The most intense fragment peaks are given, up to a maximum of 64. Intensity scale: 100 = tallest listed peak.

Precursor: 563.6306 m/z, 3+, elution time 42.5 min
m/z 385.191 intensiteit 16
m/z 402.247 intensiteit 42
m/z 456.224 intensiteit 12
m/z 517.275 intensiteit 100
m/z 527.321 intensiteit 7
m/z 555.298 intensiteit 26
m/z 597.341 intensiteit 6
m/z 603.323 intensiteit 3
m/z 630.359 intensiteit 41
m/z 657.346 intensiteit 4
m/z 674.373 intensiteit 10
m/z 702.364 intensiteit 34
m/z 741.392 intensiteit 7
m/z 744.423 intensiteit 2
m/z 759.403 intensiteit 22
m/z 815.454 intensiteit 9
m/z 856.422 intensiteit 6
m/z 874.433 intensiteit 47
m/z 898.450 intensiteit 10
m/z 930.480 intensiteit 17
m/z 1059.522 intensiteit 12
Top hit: APC(+71.04)IVFIDEIDAVGR (favoured)
Observed mass: 1687.870 Da
Fragment annotation:
m/z 385.191 intensiteit 16 int. PC(+71.04)I
m/z 402.247 intensiteit 42 y4+
m/z 456.224 intensiteit 12 ?
m/z 517.275 intensiteit 100 y5+
m/z 527.321 intensiteit 7 ?
m/z 555.298 intensiteit 26 b5+
m/z 597.341 intensiteit 6 ?
m/z 603.323 intensiteit 3 ?
m/z 630.359 intensiteit 41 y6+
m/z 657.346 intensiteit 4 ?
m/z 674.373 intensiteit 10 a6+
m/z 702.364 intensiteit 34 b6+
m/z 741.392 intensiteit 7 y7-H2O+
m/z 744.423 intensiteit 2 ?
m/z 759.403 intensiteit 22 y7+
m/z 815.454 intensiteit 9 b7+
m/z 856.422 intensiteit 6 y8-H2O+
m/z 874.433 intensiteit 47 y8+
m/z 898.450 intensiteit 10 ?
m/z 930.480 intensiteit 17 b8+
m/z 1059.522 intensiteit 12 b9+

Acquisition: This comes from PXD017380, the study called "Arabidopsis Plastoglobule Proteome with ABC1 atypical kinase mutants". Material from Arabidopsis thaliana was analysed. Experimental condition: strain: Col-0; time: 2.5 weeks growth; medium: soil, 16 hour photoperiod. The protein sample was treated with trypsin for digestion. Instrument: Q Exactive.